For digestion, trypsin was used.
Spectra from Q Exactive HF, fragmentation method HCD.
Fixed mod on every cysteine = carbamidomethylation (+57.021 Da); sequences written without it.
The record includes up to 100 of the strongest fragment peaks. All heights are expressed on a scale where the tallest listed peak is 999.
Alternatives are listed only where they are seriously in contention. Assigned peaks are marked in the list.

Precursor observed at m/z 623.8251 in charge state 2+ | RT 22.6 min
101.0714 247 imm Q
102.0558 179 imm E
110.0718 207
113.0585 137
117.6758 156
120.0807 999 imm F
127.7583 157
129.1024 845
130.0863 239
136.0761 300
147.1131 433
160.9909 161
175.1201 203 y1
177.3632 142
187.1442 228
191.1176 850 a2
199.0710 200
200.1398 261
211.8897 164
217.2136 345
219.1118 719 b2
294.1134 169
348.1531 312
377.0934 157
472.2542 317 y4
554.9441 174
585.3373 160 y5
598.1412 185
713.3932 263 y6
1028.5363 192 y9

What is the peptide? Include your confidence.
FASEVQIPEAR
Certainty: 0.99